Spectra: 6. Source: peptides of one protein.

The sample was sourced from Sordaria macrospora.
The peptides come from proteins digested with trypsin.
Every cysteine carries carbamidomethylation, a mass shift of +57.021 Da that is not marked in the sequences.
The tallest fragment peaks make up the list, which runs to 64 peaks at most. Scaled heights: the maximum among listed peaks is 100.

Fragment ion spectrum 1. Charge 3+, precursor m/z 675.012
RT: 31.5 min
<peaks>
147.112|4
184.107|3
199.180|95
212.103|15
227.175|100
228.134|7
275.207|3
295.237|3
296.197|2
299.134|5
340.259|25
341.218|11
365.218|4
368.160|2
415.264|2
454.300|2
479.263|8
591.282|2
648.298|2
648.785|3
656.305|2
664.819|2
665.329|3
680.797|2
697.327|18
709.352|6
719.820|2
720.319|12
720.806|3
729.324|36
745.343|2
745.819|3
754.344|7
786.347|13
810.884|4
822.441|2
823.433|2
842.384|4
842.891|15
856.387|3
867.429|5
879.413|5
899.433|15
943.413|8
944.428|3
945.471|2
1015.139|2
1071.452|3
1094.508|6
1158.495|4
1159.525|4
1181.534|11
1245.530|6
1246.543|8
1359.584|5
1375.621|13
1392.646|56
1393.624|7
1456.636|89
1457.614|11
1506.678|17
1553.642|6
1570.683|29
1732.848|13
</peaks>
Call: ILILNPNSSQSM[Oxidation]TEGM[Oxidation]KK
Estimated probability: 99%
Runners-up: none close
Annotation: 147.112 is y1 | 184.107 is internal NP-CO | 199.180 is a2 | 212.103 is internal NP | 227.175 is b2 | 228.134 is internal LN | 275.207 is y2 | 299.134 is internal PNS | 340.259 is b3 | 341.218 is internal ILN | 415.264 is y4-CH4SO | 454.300 is internal LILN | 479.263 is y4 | 591.282 is y5-NH3 | 709.352 is y6 | 719.820 is y13-H2O^2 | 842.384 is y15^2 | 856.387 is y7 | 943.413 is y8 | 1094.508 is y10-CH4SO | 1245.530 is y11 | 1246.543 is y11 iso1 | 1359.584 is y12 | 1392.646 is y13-CH4SO | 1456.636 is y13 | 1506.678 is y14-CH4SO | 1553.642 is y14-NH3 | 1570.683 is y14 | 1732.848 is y16-CH4SO

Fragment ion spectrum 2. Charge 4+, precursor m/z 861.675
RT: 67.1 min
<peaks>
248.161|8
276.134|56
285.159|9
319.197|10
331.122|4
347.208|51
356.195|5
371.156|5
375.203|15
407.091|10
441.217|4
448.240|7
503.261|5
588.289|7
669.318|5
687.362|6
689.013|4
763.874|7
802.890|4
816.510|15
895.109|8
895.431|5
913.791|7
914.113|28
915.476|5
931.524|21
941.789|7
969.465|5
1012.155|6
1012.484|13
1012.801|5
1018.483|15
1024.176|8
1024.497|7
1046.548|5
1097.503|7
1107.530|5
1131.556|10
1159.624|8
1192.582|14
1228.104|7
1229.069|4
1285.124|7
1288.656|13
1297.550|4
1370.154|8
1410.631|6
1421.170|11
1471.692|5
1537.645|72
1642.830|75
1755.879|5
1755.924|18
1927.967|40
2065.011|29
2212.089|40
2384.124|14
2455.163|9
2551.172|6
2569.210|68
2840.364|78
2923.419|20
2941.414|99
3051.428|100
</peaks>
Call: FAGVQTTGLNAGDFHGDIPQEEIDDRLVEATK
Estimated probability: 99%
Runners-up: none close
Annotation: 248.161 is y2 | 276.134 is b3 | 319.197 is y3 | 347.208 is a4 | 356.195 is internal AGVQ | 375.203 is b4 | 448.240 is y4 | 503.261 is b5 | 689.013 is y18^3 | 913.791 is y25^3 | 931.524 is y8 | 1024.497 is y18-NH3^2 | 1046.548 is y9 | 1159.624 is y10 | 1192.582 is y21^2 | 1228.104 is y22^2 | 1285.124 is y23^2 | 1288.656 is y11 | 1370.154 is y25^2 | 1642.830 is y14 | 1755.924 is y15 | 1927.967 is y17 | 2065.011 is y18 | 2212.089 is y19 | 2384.124 is y21 | 2455.163 is y22 | 2551.172 is y23-H2O | 2569.210 is y23 | 2840.364 is y26 | 2923.419 is y27-H2O | 2941.414 is y27 | 3051.428 is y28-H2O

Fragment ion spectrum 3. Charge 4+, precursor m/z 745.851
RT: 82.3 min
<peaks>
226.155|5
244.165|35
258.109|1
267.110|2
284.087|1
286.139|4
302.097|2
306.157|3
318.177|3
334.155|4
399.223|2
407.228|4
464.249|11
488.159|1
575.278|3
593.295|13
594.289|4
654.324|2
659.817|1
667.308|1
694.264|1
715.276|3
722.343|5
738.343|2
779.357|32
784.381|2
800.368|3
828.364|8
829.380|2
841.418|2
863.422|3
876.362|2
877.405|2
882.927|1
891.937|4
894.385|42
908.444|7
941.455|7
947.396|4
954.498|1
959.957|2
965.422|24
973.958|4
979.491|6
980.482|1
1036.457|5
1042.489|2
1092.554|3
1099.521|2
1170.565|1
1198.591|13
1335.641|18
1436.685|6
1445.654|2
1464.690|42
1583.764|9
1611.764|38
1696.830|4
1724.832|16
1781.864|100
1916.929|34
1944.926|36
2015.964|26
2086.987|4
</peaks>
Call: FWEDHLITGVHEFLGYAADGEEGYPK
Estimated probability: 99%
Runners-up: none close
Annotation: 226.155 is y2-H2O | 244.165 is y2 | 258.109 is internal AAD | 267.110 is internal HE | 284.087 is internal DGE-H2O | 302.097 is internal DGE | 306.157 is a2 | 334.155 is b2 | 407.228 is y3 | 464.249 is y4 | 575.278 is y5-H2O | 593.295 is y5 | 715.276 is b5 | 722.343 is y6 | 779.357 is y7 | 800.368 is a6 | 828.364 is b6 | 894.385 is y8 | 941.455 is b7 | 965.422 is y9 | 1036.457 is y10 | 1042.489 is b8 | 1099.521 is b9 | 1198.591 is b10 | 1335.641 is b11 | 1464.690 is b12 | 1583.764 is a13 | 1611.764 is b13 | 1724.832 is b14 | 1781.864 is b15 | 1916.929 is a16 | 1944.926 is b16 | 2015.964 is b17 | 2086.987 is b18

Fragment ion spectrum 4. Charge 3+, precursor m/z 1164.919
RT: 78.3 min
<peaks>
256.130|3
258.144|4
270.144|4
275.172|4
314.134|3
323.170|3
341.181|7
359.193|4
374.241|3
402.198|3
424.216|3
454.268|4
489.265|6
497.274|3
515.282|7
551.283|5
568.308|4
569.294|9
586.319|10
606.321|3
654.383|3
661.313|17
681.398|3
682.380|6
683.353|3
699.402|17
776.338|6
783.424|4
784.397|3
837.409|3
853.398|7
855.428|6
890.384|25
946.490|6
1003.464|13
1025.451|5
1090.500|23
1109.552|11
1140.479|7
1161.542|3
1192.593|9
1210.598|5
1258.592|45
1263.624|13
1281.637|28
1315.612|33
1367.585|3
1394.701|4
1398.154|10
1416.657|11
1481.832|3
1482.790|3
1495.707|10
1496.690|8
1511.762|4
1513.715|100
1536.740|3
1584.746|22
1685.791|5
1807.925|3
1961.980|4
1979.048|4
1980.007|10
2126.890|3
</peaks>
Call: AISSLNLPDTIKIDYYTAPTGPASINDGDDVQK
Estimated probability: 99%
Runners-up: none close
Annotation: 256.130 is internal PTG | 258.144 is y2-NH3 | 270.144 is internal TAP | 275.172 is y2 | 314.134 is internal PDT | 341.181 is b4-H2O | 359.193 is b4 | 374.241 is y3 | 402.198 is internal SSLN | 424.216 is internal PTGPA | 454.268 is b5-H2O | 489.265 is y4 | 568.308 is b6-H2O | 569.294 is b6-NH3 | 586.319 is b6 | 661.313 is y6 | 681.398 is b7-H2O | 682.380 is b7-NH3 | 699.402 is b7 | 776.338 is y7 | 890.384 is y8 | 946.490 is b17-NH3^2 | 1003.464 is y9 | 1090.500 is y10 | 1109.552 is b21-NH3^2 | 1161.542 is y11 | 1258.592 is y12 | 1315.612 is y13 | 1416.657 is y14 | 1481.832 is b14 | 1495.707 is y15-H2O | 1496.690 is y15-NH3 | 1513.715 is y15 | 1584.746 is y16 | 1685.791 is y17 | 1807.925 is b16 | 1980.007 is b18

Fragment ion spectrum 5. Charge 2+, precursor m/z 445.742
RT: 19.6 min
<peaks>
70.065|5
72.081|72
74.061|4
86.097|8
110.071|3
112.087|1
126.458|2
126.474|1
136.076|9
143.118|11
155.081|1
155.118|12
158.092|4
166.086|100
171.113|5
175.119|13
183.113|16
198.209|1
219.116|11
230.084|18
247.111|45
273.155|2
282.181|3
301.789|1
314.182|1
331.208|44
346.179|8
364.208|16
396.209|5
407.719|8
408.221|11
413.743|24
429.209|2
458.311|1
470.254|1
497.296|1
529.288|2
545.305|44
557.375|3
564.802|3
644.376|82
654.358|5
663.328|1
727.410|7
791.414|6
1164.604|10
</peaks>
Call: VM[Oxidation]VVDGVR
Estimated probability: 99%
Runners-up: none close
Annotation: 72.081 is V immonium | 112.087 is R-NH3 immonium | 158.092 is y1-NH3 | 175.119 is y1 | 183.113 is b2-CH4SO | 219.116 is a2 | 247.111 is b2 | 273.155 is y5^2 | 282.181 is b3-CH4SO | 314.182 is y3-NH3 | 331.208 is y3 | 346.179 is b3 | 364.208 is y7-CH4SO^2 | 396.209 is y7^2 | 413.743 is precursor-CH4SO^2 | 429.209 is y4-NH3 | 545.305 is y5 | 644.376 is y6 | 727.410 is y7-CH4SO | 791.414 is y7

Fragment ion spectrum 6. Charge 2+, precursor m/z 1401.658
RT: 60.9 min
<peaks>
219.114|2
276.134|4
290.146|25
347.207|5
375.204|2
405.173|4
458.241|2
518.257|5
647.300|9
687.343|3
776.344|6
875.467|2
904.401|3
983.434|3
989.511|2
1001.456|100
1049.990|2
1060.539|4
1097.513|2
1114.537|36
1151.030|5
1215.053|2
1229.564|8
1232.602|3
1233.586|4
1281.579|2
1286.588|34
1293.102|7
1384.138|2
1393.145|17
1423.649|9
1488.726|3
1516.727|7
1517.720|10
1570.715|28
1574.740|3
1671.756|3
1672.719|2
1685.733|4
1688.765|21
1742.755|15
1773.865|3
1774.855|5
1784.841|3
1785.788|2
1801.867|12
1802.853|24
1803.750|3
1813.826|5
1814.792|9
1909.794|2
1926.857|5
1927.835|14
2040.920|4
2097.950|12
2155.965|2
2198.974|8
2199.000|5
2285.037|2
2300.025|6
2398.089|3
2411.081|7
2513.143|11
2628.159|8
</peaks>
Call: FAGVQTTGLNAGDFHGDIPQEEIDDR
Estimated probability: 99%
Runners-up: none close
Annotation: 219.114 is b2 | 276.134 is b3 | 290.146 is y2 | 347.207 is a4 | 375.204 is b4 | 405.173 is y3 | 518.257 is y4 | 647.300 is y5 | 687.343 is b7-H2O | 776.344 is y6 | 875.467 is b9 | 904.401 is y7 | 983.434 is y8-H2O | 989.511 is b10 | 1001.456 is y8 | 1060.539 is b11 | 1097.513 is y9-NH3 | 1114.537 is y9 | 1229.564 is y10 | 1232.602 is b13 | 1286.588 is y11 | 1393.145 is precursor-NH3^2 | 1423.649 is y12 | 1488.726 is a15 | 1516.727 is b15 | 1517.720 is b15 iso1 | 1570.715 is y13 | 1671.756 is b17-NH3 | 1685.733 is y14 | 1688.765 is b17 | 1742.755 is y15 | 1773.865 is a18 | 1774.855 is a18 iso1 | 1784.841 is b18-NH3 | 1801.867 is b18 | 1813.826 is y16 | 1909.794 is y17-H2O | 1927.835 is y17 | 2040.920 is y18 | 2097.950 is y19 | 2155.965 is b21 | 2199.000 is y20 | 2285.037 is b22 | 2300.025 is y21 | 2398.089 is b23 | 2411.081 is y22-NH3 | 2513.143 is b24 | 2628.159 is b25

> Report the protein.
DCG1 protein (SMACR_06924, A0A8S8ZVU8).

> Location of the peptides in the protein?
ILILNPNSSQSMTEGMKK (51-68), AISSLNLPDTIKIDYYTAPTGPASINDGDDVQK (69-101), FWEDHLITGVHEFLGYAADGEEGYPK (142-167), FAGVQTTGLNAGDFHGDIPQEEIDDR (171-196), FAGVQTTGLNAGDFHGDIPQEEIDDRLVEATK (171-202), VMVVDGVR (243-250).

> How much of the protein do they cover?
A total of 117 of 268 residues (44%).